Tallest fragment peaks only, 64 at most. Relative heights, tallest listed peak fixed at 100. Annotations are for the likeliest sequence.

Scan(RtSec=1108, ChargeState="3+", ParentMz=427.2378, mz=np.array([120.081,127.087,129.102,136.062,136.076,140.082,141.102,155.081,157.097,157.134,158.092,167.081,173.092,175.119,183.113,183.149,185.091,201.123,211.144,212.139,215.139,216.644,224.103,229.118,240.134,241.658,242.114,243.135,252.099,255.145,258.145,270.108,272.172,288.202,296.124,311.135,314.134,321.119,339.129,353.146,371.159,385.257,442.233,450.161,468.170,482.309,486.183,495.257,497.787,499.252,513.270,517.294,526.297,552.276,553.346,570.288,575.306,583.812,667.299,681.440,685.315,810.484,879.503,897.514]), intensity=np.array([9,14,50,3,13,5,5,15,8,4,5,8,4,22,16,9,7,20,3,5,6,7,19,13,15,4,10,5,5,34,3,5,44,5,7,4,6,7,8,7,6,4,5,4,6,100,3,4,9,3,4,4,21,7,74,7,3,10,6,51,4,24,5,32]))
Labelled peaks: 175.119 [y1]; 272.172 [y2]; 385.257 [y3]; 482.309 [y4]; 241.658 [y4^2]; 553.346 [y5]; 681.440 [y6]; 810.484 [y7]; 897.514 [y8]; 497.787 [y9^2]; 526.297 [y10^2]; 583.812 [y11^2]; 229.118 [b2]; 158.092 [y1-NH3]; 255.145 [y2-NH3]; 879.503 [y8-H2O]; 517.294 [y10-H2O^2]; 201.123 [a2]; 258.145 [a3]; 127.087 [int GP-CO]; 155.081 [int GP]; 157.097 [int PS-CO]; 167.081 [int PS-H2O]; 183.149 [int PI-CO]; 185.091 [int PS]; 211.144 [int PI]; 224.103 [int GPS-H2O]; 242.114 [int GPS]; 270.108 [int DGP]; 296.124 [int PSE-H2O]; 314.134 [int PSE]; 371.159 [int GPSE]; 442.233 [int PSEK]; 513.270 [int PSEKA]
Peptide matches:
1) IDGPSEKAPIPR: 99%
Theoretical neutral mass: 1278.6932 Da
Precursor error: -1.3 ppm
Share of listed intensity explained: 72%

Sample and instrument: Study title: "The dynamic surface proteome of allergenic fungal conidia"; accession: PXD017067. Recorded for this sample: organism: Alternaria alternata; material: resting conidia. Protease for the digest: trypsin. Instrument of acquisition: Q Exactive.